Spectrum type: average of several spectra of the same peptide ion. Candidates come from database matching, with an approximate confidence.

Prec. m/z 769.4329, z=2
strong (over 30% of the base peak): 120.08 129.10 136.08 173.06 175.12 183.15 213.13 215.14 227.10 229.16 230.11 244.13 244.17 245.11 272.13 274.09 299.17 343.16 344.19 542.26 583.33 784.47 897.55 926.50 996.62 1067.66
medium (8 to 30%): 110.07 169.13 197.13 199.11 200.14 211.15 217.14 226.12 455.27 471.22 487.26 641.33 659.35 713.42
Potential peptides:
  VAAGAVNLELIQDPK (90%)
Modifications: none
Calculated monoisotopic mass: 1536.8512 Da
Explained peaks: 583.33 (b7), 129.10 (y1-H2O), 244.17 (y2), 299.17 (b4), 487.26 (y4), 713.42 (y6)

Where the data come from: Taxonomy: Escherichia coli. For these spectra the fragmentation method was HCD.